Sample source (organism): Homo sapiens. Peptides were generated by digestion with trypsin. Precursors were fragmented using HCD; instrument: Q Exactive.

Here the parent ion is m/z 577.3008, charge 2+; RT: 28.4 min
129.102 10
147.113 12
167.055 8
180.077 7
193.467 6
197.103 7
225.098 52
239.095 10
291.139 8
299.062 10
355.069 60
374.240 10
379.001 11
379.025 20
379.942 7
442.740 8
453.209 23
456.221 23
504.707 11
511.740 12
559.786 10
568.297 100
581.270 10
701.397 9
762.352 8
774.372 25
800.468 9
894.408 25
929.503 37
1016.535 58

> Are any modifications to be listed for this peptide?
No modifications to list.

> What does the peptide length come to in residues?
Number of residues: 10.

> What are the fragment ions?
147.11 [y1]; 374.24 [y3]; 701.40 [y6]; 800.47 [y7]; 929.50 [y8]; 1016.54 [y9]; 225.10 [b2]; 453.21 [b4]; 581.27 [b5]; 291.14 [b5++]; 894.41 [b8]; 129.10 [y1-H2O]; 762.35 [b7-H2O]; 197.10 [a2]; 568.30 [precursor-H2O++]

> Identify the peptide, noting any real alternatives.
- HSEVQQANLK | 0.99

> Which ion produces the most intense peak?
m/z 568.297 is identified as precursor-H2O++, representing the whole peptide after loss of water.

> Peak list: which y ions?
y1, y3, y6, y7, y8 and y9.

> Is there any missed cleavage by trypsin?
Zero missed sites.

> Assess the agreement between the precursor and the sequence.
Error in ppm: -1.5 (calculated m/z 577.3016).